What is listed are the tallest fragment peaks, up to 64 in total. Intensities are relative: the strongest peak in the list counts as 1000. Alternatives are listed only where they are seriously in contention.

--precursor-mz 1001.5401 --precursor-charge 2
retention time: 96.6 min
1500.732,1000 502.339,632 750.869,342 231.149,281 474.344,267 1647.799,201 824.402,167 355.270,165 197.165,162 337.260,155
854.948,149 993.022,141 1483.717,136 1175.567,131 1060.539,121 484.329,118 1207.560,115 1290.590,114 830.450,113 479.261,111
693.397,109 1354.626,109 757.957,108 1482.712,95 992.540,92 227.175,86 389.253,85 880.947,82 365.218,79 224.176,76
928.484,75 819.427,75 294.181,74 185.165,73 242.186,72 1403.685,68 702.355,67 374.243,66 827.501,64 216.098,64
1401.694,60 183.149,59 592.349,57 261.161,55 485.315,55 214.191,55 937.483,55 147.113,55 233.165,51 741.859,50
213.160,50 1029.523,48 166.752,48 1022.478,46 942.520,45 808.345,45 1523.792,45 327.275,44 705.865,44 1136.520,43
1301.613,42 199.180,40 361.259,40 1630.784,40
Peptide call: KLLFPIDDTEHTLNAFK (very high, 99%)
Formula: C93H144N22O27 | Calculated monoisotopic mass: 2001.0571 Da | Mass error: +4.3 ppm | Matched intensity: 77% | Protein match: UspA domain-containing protein (NEMVEDRAFT_v1g237410, A7SPH1) | Measured neutral mass: 2001.066 Da | Order not shown by the fragments: T9-E10
Peaks accounted for:
y1	147.113
int LL-CO	199.180
a2	214.191
b2-H2O	224.176
int LL	227.175
int LF-CO	233.165
b2	242.186
int LF	261.161
y2	294.181
a3	327.275
b3-H2O	337.260
b3	355.270
y3	365.218
int LLF	374.243
a4	474.344
y4	479.261
b4-H2O	484.329
b4-NH3	485.315
b4	502.339
y5	592.349
y6	693.397
b12++	705.865
y13-H2O++	741.859
y13++	750.869
b14++	819.427
y14++	824.402
b7	827.501
y7	830.450
b15++	854.948
y15++	880.947
b16++	928.484
y16++	937.483
b8	942.520
precursor-NH3++	993.022
y9	1060.539
y10	1175.567
y11	1290.590
y12	1403.685
y13-H2O	1482.712
y13-NH3	1483.717
y13	1500.732
y14-NH3	1630.784
y14	1647.799

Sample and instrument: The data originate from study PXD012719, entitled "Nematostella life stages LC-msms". Sample source (organism): Nematostella vectensis. Proteins were cut into peptides with trypsin. Spectra were acquired by HCD fragmentation; the instrument was Q Exactive.